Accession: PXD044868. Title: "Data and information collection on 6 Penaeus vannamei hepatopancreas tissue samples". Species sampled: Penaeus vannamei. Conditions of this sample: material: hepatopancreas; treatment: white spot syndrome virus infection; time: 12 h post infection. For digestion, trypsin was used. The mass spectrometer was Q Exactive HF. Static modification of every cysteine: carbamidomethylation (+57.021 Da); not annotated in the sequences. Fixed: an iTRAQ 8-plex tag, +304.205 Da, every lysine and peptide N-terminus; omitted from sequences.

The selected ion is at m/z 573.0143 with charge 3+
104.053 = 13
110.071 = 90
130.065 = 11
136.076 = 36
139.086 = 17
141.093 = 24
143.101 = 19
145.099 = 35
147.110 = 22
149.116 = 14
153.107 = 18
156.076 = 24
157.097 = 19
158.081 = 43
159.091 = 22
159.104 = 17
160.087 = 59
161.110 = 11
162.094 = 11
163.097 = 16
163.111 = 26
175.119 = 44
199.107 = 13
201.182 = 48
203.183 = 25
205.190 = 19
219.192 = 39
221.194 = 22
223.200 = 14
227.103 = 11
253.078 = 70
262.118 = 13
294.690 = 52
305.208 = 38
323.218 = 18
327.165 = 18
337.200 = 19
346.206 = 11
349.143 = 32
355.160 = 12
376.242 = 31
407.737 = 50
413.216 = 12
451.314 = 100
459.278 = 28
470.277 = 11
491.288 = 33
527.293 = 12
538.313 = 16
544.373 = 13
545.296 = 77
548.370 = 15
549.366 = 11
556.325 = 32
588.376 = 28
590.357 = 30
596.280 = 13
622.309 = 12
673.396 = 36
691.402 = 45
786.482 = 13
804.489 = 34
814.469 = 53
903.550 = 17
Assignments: 451.314 -> y(1), 588.376 -> y(2), 294.690 -> y(2)^2, 814.469 -> y(4), 407.737 -> y(4)^2, 491.288 -> b(1), 590.357 -> b(2), 691.402 -> b(3), 804.489 -> b(4), 903.550 -> b(5), 673.396 -> b(3)-18, 786.482 -> b(4)-18, 110.071 -> immonium H, 159.091 -> immonium W, 305.208 -> intact tag
Ranked matches:
  WVTLVPEHK: 99%
Elemental formula: C67[13C]14H129N19[15N]2O19; Theoretical neutral mass: 1716.0184 Da; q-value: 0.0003; Protein: Prolyl endopeptidase (C7M84_022428, A0A423U6S1); Residues: 369-377